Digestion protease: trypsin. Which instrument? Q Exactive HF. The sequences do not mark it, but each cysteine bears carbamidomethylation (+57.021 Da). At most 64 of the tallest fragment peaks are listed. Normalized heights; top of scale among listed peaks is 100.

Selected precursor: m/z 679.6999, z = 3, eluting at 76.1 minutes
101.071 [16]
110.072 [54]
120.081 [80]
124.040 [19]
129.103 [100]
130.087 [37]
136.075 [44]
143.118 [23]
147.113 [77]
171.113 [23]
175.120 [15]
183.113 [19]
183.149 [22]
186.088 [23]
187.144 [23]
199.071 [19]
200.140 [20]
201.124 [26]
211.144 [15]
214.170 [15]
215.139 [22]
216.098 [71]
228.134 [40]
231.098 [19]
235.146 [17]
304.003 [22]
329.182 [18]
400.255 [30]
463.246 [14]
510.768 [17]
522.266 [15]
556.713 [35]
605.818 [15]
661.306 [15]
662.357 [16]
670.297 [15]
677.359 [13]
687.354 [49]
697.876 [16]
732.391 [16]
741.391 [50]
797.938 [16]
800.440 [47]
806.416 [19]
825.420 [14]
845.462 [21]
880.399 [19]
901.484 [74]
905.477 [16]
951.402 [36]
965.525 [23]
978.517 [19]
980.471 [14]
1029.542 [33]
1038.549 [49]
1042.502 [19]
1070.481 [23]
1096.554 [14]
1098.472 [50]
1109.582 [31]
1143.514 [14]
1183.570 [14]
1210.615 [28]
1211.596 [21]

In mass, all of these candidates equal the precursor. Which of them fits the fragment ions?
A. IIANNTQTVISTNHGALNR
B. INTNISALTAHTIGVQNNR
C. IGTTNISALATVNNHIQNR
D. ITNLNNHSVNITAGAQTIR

B
The matched b and y ions number 1 for A, 15 for B, 3 for C and 4 for D.

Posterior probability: 0.99
Identified fragments: 101.071: imm. Q | 110.072: imm. H | 175.120: y1 | 200.140: a2 | 228.134: b2 | 329.182: b3 | 510.768: y9-H2O²⁺ | 605.818: y11²⁺ | 662.357: y12²⁺ | 687.354: y6 | 697.876: y13²⁺ | 732.391: y14-H2O²⁺ | 741.391: y14²⁺ | 797.938: y15²⁺ | 800.440: y7 | 901.484: y8 | 905.477: y17²⁺ | 1038.549: y9 | 1109.582: y10 | 1210.615: y11